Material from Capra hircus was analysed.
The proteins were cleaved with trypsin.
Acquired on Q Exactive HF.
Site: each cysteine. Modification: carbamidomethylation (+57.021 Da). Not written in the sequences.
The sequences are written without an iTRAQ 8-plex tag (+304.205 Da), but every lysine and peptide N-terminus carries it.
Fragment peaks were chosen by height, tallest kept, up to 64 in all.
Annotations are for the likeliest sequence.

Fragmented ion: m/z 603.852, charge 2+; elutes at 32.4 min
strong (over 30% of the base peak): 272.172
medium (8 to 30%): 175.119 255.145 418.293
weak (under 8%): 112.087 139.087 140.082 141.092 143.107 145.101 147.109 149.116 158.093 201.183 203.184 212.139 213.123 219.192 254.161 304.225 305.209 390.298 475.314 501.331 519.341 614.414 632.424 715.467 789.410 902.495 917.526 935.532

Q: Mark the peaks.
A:
272.172: y2
175.119: y1
418.293: b1
255.145: y2-NH3
935.532: b6
305.209: cleaved tag
519.341: b2
501.331: b2-H2O
254.161: y2-H2O
390.298: a1
158.093: y1-NH3
632.424: b3
112.087: immonium R-NH3
614.414: b3-H2O
789.410: y7
917.526: b6-H2O
715.467: b4-H2O

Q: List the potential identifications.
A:
  ITLTSDPR	99%

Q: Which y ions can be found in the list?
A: y1, y2 and y7.

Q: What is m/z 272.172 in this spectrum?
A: m/z 272.172: y2, the last 2 residues (PR), charge 1+.

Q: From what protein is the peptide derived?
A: Ubiquitin-fold modifier 1 (UFM1, A0A8C2RB95), residues 145 to 152.